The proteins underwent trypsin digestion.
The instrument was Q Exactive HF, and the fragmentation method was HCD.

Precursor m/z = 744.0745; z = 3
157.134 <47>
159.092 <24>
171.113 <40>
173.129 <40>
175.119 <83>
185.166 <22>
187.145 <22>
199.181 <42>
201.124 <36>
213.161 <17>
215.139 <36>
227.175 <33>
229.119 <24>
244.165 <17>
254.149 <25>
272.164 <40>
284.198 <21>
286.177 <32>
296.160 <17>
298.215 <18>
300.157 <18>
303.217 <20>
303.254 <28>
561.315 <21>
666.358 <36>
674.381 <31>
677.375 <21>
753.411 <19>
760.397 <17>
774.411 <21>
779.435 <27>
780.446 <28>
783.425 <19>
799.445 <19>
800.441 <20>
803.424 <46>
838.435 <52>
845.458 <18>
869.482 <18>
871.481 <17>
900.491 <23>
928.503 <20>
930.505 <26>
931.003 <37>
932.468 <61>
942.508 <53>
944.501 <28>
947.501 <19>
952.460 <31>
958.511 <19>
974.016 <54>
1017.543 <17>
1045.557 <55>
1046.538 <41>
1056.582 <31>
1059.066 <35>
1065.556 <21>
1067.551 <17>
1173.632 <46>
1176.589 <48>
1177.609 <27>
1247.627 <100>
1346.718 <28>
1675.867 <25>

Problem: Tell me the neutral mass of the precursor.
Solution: Evaluating 3 × (m/z − 1.00728) gives 2229.202 Da.

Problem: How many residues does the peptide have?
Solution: Its length is 19 residues.

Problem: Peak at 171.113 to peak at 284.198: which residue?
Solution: Subtraction gives 113.085, which matches the residue mass of leucine or isoleucine (L/I) (113.084).

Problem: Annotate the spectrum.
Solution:
303.217: y2 +RK
674.381: y5 +EEL
803.424: y6 +E
932.468: y7 +E
1045.557: y8 +L
1176.589: y9 +M
1247.627: y10 +A
1346.718: y11 +V
1675.867: y14 +SEL
838.435: y14++
930.505: y15++ +K(prop)
974.016: y16++ +S
1059.066: y18++ +GI
171.113: b2 +IG
284.198: b3 +I
753.411: b7-H2O
931.003: y15++ 13C

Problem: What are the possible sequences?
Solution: IGISK(prop)SELVAMLEEEELRK
P(correct): 90%

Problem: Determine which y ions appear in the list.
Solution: y2, y5, y6, y7, y8, y9, y10, y11, y14, y15, y16 and y18.

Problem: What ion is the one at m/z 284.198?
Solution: For m/z 284.198, the assignment is b3: the first 3 residues (IGI), charge 1+.

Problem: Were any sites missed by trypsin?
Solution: Missed cleavage count: 1; located after R18.

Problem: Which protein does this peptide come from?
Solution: ADP-ribosylation factor-like protein 1 (ARL1, P40616), residues 100 to 118.